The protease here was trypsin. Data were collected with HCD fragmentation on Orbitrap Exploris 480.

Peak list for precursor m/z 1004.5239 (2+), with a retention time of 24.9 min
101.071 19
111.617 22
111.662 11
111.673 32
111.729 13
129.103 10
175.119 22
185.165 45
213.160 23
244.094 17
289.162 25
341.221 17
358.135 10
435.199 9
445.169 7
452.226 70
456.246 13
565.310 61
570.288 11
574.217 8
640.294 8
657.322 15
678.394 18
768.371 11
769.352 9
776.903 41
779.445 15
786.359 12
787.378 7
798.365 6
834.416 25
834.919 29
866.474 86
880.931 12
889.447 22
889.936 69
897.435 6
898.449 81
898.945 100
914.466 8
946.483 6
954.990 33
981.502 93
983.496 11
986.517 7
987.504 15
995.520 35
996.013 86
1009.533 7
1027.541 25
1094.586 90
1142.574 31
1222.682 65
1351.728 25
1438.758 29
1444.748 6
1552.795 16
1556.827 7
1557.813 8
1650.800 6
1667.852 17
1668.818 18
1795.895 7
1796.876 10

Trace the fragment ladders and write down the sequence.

Charge 2+ and m/z 1004.5239 put the neutral mass of the precursor at 2007.033 Da.

y series, C-terminal end first, starting from the mass of water plus a proton (19.018):
y1 175.119: +156.101 = R
y2 289.162: +114.043 = N
y3 452.226: +163.064 = Y
y4 565.310: +113.084 = L/I
y5 678.394: +113.084 = L/I
y6 779.445: +101.051 = T
y7 866.474: +87.029 = S
y8 981.502: +115.028 = D
y9 1094.586: +113.084 = L/I
y10 1222.682: +128.096 = K
y11 1351.728: +129.046 = E
y12 1438.758: +87.030 = S
y13 1552.795: +114.037 = N
y15 1795.895: +243.100 = a gap consistent with D + Q, or E + N, or G + W
The gap from the last y ion to the whole peptide (MH+) is 212.15, which corresponds to a gap consistent with L/I + V

Starting from a proton (1.007), the b series reads from the N-terminus:
b2 213.160: +212.153 = a gap consistent with L/I + V
b3 341.221: +128.061 = Q
b4 456.246: +115.025 = D
b5 570.288: +114.042 = N
b6 657.322: +87.034 = S
b7 786.359: +129.037 = E
b8 914.466: +128.107 = K
b9 1027.541: +113.075 = L/I
b10 1142.574: +115.033 = D
b? 1556.827: +414.253 = a stretch of undetermined residues
From the last b ion to the whole peptide (MH+ - H2O): 433.20 = a stretch of undetermined residues

So far the sequence reads [212.153 Da]QDNSEKLDSTLLYNR, with masses in place of the unread parts. L is written for L/I.

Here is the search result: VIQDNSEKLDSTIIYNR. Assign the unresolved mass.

Gap 212.153 -> VI (212.152)
Peptide mass: 2007.027 Da (calculated).

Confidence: very strong
Fragment matches: y1 (175.119); y2 (289.162); y3 (452.226); y4 (565.310); y5 (678.394); y6 (779.445); y7 (866.474); y8 (981.502); y9 (1094.586); y10 (1222.682); y11 (1351.728); y12 (1438.758); y13 (1552.795); y13(2+) (776.903); y14(2+) (834.416); y15 (1795.895); y15(2+) (898.449); y16(2+) (954.990); b2 (213.160); b3 (341.221); b4 (456.246); b5 (570.288); b6 (657.322); b7 (786.359); b8 (914.466); b9 (1027.541); b10 (1142.574); b14 (1556.827); y3-NH3 (435.199); y14-NH3 (1650.800); y15-H2O(2+) (889.447); y15-NH3(2+) (889.936); y16-NH3(2+) (946.483); b6-NH3 (640.294); b8-NH3 (897.435); b9-H2O (1009.533); a2 (185.165); p-H2O(2+) (995.520); p-NH3(2+) (996.013); internal QD (244.094); internal QDN (358.135); internal QDNS (445.169); immonium Q (101.071); y14(2+) 13C (834.919); y15(2+) 13C (898.945)